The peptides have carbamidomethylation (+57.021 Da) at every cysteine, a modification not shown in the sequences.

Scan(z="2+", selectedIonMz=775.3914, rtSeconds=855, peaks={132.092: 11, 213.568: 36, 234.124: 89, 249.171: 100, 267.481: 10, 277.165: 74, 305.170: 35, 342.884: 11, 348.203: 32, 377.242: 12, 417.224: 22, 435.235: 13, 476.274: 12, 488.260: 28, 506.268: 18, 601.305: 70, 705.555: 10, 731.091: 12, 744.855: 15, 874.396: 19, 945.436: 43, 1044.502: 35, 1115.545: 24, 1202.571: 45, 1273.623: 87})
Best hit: (+26.02)-LHASAVASADSGPNAR
How sure: 40%
Next best: other (confidence 60%)
What each peak is:
mz,ion
249.17,a2
1273.62,y14
277.17,b2
601.31,y6
1202.57,y13
945.44,y10
1044.50,y11
348.20,b3
488.26,b5-H2O
1115.55,y12
417.22,b4-H2O
874.40,y9
506.27,b5
435.24,b4

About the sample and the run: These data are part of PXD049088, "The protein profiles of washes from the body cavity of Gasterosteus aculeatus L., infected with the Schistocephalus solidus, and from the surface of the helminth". The study covers Gasterosteus aculeatus and Schistocephalus solidus. The sample: setting: wild-caught, freshwater lake. The digestion used trypsin. The experiment used Q Exactive HF-X as its mass spectrometer.